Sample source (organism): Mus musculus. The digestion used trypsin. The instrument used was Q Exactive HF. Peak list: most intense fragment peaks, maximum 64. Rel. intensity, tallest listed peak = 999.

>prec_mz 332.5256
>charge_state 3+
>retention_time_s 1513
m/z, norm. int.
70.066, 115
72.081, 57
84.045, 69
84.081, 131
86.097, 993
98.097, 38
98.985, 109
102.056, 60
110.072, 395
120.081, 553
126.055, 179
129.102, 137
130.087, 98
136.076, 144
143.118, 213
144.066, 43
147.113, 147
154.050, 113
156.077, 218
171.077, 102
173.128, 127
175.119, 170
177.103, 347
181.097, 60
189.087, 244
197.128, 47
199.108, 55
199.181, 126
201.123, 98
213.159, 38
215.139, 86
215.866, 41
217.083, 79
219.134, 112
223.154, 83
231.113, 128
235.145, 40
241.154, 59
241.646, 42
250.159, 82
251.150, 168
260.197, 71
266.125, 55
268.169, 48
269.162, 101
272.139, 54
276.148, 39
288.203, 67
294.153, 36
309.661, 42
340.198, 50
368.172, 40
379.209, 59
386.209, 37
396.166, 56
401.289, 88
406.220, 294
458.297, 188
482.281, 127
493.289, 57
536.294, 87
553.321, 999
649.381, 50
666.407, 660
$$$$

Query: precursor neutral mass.
Computed: 994.555 Da. Method: (m/z − 1.00728) × 3.

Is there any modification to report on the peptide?
Yes, the following: carbamidomethylation on H6.

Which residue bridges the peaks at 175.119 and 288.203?
The observed gap, 113.084, agrees with the residue mass of leucine or isoleucine (L/I), 113.084.

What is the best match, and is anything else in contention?
SELLAH(cam)LR
Certainty: 90%

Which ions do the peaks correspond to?
y1 +R 175.119; y2 +L 288.203; y3 +H(cam) 482.281; y3++ 241.646; y4 +A 553.321; y5 +L 666.407; b2 +SE 217.083; y4-NH3 536.294; y5-NH3 649.381; a2 189.087; int AH(cam) 266.125; int LAH(cam) 379.209; E-H2O immonium 84.045; L/I immonium 86.097; E immonium 102.056; H immonium 110.072

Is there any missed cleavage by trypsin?
Missed cleavages: none.

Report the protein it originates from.
Collagen alpha-3(VI) chain (Col6a3, E9PWQ3), residues 699 to 706.

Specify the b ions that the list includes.
b2.